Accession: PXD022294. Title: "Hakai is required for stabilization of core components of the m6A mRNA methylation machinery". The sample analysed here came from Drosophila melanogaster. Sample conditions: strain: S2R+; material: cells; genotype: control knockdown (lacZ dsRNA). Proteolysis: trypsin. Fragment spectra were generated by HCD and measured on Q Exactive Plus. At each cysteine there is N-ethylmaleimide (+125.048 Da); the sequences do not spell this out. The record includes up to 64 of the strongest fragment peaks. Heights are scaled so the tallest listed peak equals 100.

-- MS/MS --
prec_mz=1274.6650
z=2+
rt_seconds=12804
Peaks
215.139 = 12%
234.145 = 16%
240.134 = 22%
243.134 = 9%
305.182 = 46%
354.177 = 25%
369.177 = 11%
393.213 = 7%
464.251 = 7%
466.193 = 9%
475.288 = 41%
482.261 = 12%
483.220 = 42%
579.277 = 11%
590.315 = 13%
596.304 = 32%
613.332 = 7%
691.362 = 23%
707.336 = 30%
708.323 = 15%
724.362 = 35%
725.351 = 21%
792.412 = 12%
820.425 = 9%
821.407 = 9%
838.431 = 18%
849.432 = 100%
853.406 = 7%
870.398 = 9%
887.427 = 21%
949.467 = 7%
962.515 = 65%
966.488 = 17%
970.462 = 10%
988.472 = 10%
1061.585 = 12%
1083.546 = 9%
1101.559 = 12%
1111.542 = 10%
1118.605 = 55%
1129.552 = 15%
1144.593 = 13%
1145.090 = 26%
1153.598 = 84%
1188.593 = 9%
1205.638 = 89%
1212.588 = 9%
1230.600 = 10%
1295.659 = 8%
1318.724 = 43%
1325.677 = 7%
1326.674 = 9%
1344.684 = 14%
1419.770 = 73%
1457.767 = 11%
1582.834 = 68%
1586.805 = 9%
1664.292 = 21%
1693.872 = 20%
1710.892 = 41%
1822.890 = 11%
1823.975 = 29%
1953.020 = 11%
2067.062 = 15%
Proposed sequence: EIPAANELQYTLSGVIGTTDGIASK (confidence 0.99)
PTMs: none | Formula: C111H182N28O40 | Calculated monoisotopic mass: 2547.3068 Da | Mass error: +3.4 ppm | Share of listed intensity explained: 86% | Bonds covered: 19 of 24 | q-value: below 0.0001 | Organism: Drosophila melanogaster | Observed mass: 2547.315 Da
Annotated peaks:
215.139,a2
234.145,y2
240.134,internal PAA
243.134,b2
305.182,y3
354.177,internal PAAN
393.213,b4-18
464.251,b5-18
475.288,y5
482.261,b5
483.220,internal PAANE
579.277,b6-17
590.315,y6
596.304,b6
691.362,y7
707.336,b7-18
708.323,b7-17
725.351,b7
792.412,y8
820.425,b8-18
821.407,b8-17
838.431,b8
849.432,y9
949.467,b9-17
962.515,y10
966.488,b9
1061.585,y11
1101.559,a10
1111.542,b10-18
1118.605,y12
1129.552,b10
1144.593,y23-18^2
1145.090,y23-17^2
1153.598,y23^2
1205.638,y13
1212.588,b11-18
1230.600,b11
1318.724,y14
1325.677,b12-18
1326.674,b12-18 isotope
1419.770,y15
1582.834,y16
1586.805,b15
1693.872,y17-17
1710.892,y17
1823.975,y18
1953.020,y19
2067.062,y20